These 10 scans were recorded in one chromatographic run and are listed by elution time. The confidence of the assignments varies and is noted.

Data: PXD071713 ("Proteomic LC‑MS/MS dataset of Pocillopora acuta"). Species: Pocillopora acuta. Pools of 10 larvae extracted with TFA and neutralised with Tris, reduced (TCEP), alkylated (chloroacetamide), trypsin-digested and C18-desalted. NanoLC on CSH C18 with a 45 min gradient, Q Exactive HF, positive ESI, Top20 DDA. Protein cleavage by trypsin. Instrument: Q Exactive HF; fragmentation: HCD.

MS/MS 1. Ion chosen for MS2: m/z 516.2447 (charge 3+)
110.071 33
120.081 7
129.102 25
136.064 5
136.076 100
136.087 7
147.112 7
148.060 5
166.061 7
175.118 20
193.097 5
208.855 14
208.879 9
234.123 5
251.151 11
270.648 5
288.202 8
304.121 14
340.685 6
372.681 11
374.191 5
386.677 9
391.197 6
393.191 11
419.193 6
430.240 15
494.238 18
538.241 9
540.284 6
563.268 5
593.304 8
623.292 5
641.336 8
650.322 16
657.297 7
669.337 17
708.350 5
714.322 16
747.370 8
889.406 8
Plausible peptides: {"IHPTGYYGYTAM[+15.9949]R picked at isotope +1": "99%"}
Chemical formula: C70H100N18O20S
Ion assignments: 175.12 -> y1 +R, 393.19 -> y3 +AM[+15.9949], 494.24 -> y4 +T, 657.30 -> y5 +Y, 714.32 -> y6 +G, 251.15 -> b2 +IH, 669.34 -> b6, 889.41 -> b8 +YG, 430.24 -> y4-CH4SO, 593.30 -> y5-CH4SO, 650.32 -> y6-CH4SO, 641.34 -> a6, 419.19 -> PTGY internal, 110.07 -> Imm-H, 136.08 -> Imm-Y

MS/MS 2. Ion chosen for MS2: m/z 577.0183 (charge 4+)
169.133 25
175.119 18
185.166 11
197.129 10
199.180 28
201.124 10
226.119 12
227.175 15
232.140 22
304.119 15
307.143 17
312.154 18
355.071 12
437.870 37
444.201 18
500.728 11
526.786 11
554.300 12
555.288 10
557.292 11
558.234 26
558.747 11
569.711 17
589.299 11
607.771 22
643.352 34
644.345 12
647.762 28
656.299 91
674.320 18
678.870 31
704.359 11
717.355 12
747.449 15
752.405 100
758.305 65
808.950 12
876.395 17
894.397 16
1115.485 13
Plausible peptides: {"TC[+57.0215]LGLEYGVPVDNKPGC[+57.0215]HC[+57.0215]K picked at isotope +1": "90%"}
Chemical formula: C97H154N28O31S3
Ion assignments: 307.14 -> y2 +C[+57.0215]K, 444.20 -> y3 +H, 758.31 -> y6 +PGC[+57.0215], 500.73 -> y8(2+) +NK, 1115.49 -> y9 +D, 558.23 -> y9(2+), 607.77 -> y10(2+) +V, 656.30 -> y11(2+) +P, 437.87 -> y11(3+), 674.32 -> b6, 894.40 -> b8 +YG, 876.40 -> b8-H2O, 312.15 -> PVD internal

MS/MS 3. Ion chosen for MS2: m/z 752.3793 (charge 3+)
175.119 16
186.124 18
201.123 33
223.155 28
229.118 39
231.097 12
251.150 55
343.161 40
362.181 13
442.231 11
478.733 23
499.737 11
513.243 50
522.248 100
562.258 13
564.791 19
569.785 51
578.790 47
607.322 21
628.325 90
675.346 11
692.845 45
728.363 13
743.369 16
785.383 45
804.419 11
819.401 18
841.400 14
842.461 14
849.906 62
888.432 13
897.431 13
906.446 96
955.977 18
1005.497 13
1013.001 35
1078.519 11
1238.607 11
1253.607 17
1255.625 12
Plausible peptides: {"VENVLENAEPSPDRDALQTR picked at isotope +2": "90%"}
Chemical formula: C93H153N29O36
Ion assignments: 175.12 -> y1 +R, 628.33 -> y11(2+), 692.85 -> y12(2+) +E, 728.36 -> y13(2+) +A, 785.38 -> y14(2+) +N, 849.91 -> y15(2+) +E, 906.45 -> y16(2+) +L, 955.98 -> y17(2+) +V, 1013.00 -> y18(2+) +N, 229.12 -> b2 +VE, 343.16 -> b3 +N, 442.23 -> b4 +V, 1238.61 -> y11-NH3, 841.40 -> y15-NH3(2+), 201.12 -> a2

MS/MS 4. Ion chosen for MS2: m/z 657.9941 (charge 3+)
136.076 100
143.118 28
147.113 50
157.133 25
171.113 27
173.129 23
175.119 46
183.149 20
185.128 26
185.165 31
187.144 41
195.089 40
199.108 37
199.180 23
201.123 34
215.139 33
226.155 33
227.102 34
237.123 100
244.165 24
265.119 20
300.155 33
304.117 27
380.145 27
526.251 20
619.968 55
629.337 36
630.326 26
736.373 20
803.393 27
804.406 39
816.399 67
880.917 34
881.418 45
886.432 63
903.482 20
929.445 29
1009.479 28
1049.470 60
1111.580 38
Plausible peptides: {"IPEGGVC[+57.0215]FPKPYGSATYK picked at isotope +1": "90%"}
Chemical formula: C91H135N21O26S
Ion assignments: 147.11 -> y1 +K, 886.43 -> y8, 1111.58 -> y10 +PK, 816.40 -> y15(2+), 880.92 -> y16(2+) +E, 929.45 -> y17(2+) +P, 619.97 -> y17(3+), 183.15 -> a2, 630.33 -> PKPYGS internal, 136.08 -> Imm-Y, 881.42 -> y16(2+)+i

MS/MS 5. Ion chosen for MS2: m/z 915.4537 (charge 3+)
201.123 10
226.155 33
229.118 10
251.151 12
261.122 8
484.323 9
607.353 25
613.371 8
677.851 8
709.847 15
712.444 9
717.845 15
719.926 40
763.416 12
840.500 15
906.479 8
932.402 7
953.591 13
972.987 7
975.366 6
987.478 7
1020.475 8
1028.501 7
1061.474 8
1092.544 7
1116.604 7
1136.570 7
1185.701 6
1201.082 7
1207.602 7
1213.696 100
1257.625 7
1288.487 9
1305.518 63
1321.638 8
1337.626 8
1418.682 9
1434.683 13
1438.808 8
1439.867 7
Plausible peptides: {"GSWC[+57.0215]ANKQEEDPKPYLQVELPVR picked at isotope +1": "85%"}
Chemical formula: C121H187N33O38S
Ion assignments: 484.32 -> y4, 613.37 -> y5 +E, 712.44 -> y6 +V, 840.50 -> y7 +Q, 953.59 -> y8 +L, 1213.70 -> y10 +PY, 607.35 -> y10(2+), 719.93 -> y12(2+) +PK, 906.48 -> y15(2+) +EED, 932.40 -> b8, 1305.52 -> b11 +EED, 1288.49 -> b11-NH3, 201.12 -> VE-CO internal, 226.16 -> PK internal, 229.12 -> VE internal, 261.12 -> PY internal

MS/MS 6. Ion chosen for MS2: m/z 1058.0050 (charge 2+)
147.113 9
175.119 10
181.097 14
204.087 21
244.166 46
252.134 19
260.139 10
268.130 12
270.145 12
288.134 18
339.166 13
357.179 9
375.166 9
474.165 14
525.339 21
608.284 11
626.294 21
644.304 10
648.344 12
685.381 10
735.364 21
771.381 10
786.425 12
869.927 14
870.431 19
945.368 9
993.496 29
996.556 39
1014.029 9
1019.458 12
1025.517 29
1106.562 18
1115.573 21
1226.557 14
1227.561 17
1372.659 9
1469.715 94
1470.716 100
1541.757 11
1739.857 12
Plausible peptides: {"TWSPTAPSC[+57.0215]EPITC[+57.0215]PALPK picked at isotope +2": "99%"}
Chemical formula: C93H145N23O29S2
Ion assignments: 147.11 -> y1 +K, 244.17 -> y2 +P, 525.34 -> y5 +PAL, 786.43 -> y7 +TC[+57.0215], 996.56 -> y9 +PI, 1372.66 -> y12 +SC[+57.0215]E, 1469.72 -> y13 +P, 735.36 -> y13(2+), 869.93 -> y16(2+) +PTA, 288.13 -> b2 +TW, 375.17 -> b3 +S, 644.30 -> b6 +PTA, 626.29 -> b6-H2O, 260.14 -> a2, 252.13 -> PTA-H2O internal, 270.15 -> PTA internal, 357.18 -> SPTA internal, 474.17 -> PSC[+57.0215]E internal, 870.43 -> y16(2+)+i, 1470.72 -> y13+i

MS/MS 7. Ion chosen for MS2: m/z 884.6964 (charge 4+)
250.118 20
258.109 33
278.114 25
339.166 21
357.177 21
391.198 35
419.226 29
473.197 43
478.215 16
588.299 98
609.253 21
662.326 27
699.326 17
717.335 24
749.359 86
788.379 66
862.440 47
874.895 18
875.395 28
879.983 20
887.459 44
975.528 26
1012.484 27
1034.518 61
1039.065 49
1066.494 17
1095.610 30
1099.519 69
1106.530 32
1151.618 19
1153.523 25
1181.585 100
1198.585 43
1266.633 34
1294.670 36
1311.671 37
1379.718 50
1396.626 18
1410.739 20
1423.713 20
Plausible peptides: {"LKPAFVKPHGSVTAAN[+0.9840]ASFLTDGASAC[+57.0215]LIMSEDK picked at isotope +1": "40%", "LKPAFVKPHGSVTAANASFLTDGASAC[+57.0215]LIMSEDK picked at isotope +2": "15%"}
A deamidated peptide is hard to tell from a heavier isotope of the unmodified one.
Ion assignments, taking the likeliest candidate: 478.22 -> y4, 609.25 -> y5 +M, 1066.49 -> y9, 1153.52 -> y10 +S

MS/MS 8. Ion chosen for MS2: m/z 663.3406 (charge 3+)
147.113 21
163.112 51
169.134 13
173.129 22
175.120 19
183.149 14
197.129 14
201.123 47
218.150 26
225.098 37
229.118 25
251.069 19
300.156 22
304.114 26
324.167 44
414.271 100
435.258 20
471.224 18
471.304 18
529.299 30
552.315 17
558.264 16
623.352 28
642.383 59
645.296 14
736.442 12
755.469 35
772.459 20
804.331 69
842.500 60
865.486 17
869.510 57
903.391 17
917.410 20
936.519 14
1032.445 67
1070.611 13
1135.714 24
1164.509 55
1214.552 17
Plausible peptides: {"SHVFSMDIDLSLLDPVAK picked at isotope +1": "99%"}
Chemical formula: C89H143N21O28S
Ion assignments: 147.11 -> y1 +K, 218.15 -> y2 +A, 414.27 -> y4 +PV, 529.30 -> y5 +D, 642.38 -> y6 +L, 755.47 -> y7 +L, 842.50 -> y8 +S, 1070.61 -> y10 +DL, 225.10 -> b2 +SH, 324.17 -> b3 +V, 558.26 -> b5 +FS, 804.33 -> b7 +MD, 917.41 -> b8 +I, 1032.45 -> b9 +D, 201.12 -> y2-NH3, 1214.55 -> b11-H2O, 169.13 -> PV-CO internal, 197.13 -> PV internal, 229.12 -> DI internal

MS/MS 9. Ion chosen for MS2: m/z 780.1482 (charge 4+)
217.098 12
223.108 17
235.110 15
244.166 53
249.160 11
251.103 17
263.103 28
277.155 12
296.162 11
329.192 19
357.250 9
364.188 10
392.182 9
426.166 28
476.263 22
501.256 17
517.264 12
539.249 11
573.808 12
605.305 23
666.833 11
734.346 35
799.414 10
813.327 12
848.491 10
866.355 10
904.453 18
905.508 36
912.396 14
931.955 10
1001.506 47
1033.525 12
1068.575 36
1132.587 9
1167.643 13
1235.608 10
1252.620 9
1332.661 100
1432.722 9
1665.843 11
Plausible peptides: {"FDYLIVATGHFSVPHVPSFPGIEEFPGR picked at isotope +2": "90%"}
Chemical formula: C149H211N35O39
Ion assignments: 329.19 -> y3 +PGR, 476.26 -> y4 +F, 605.31 -> y5 +E, 734.35 -> y6 +E, 904.45 -> y8 +GI, 1001.51 -> y9 +P, 501.26 -> y9(2+), 1235.61 -> y11 +SF, 1332.66 -> y12 +P, 666.83 -> y12(2+), 1665.84 -> y15 +PHV, 263.10 -> b2 +FD, 426.17 -> b3 +Y, 539.25 -> b4 +L, 1432.72 -> b13-H2O, 235.11 -> a2, 249.16 -> YL-CO internal, 277.16 -> YL internal, 392.18 -> DYL internal

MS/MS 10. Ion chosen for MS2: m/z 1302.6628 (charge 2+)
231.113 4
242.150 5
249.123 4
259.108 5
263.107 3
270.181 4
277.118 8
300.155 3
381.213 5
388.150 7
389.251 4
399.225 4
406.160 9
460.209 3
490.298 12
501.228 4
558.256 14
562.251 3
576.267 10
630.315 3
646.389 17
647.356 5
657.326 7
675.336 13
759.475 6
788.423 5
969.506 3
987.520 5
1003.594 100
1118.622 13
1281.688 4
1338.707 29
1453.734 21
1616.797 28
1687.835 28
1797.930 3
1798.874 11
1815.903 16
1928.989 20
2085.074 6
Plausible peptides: {"EFELGVLQAYDGYDPFLGVTTLR picked at isotope +1": "99%"}
Chemical formula: C121H179N27O37
Ion assignments: 389.25 -> y3 +TLR, 490.30 -> y4 +T, 646.39 -> y6 +GV, 759.48 -> y7 +L, 1003.59 -> y9 +PF, 1118.62 -> y10 +D, 1281.69 -> y11 +Y, 1338.71 -> y12 +G, 1453.73 -> y13 +D, 1616.80 -> y14 +Y, 1687.84 -> y15 +A, 1815.90 -> y16 +Q, 1928.99 -> y17 +L, 2085.07 -> y19 +GV, 277.12 -> b2 +EF, 406.16 -> b3 +E, 576.27 -> b5 +LG, 675.34 -> b6 +V, 788.42 -> b7 +L, 987.52 -> b9 +QA, 1798.87 -> y16-NH3, 259.11 -> b2-H2O, 388.15 -> b3-H2O, 558.26 -> b5-H2O, 657.33 -> b6-H2O, 969.51 -> b9-H2O, 249.12 -> a2, 242.15 -> LQ internal, 270.18 -> LGV internal, 300.16 -> ELG internal, 399.23 -> ELGV internal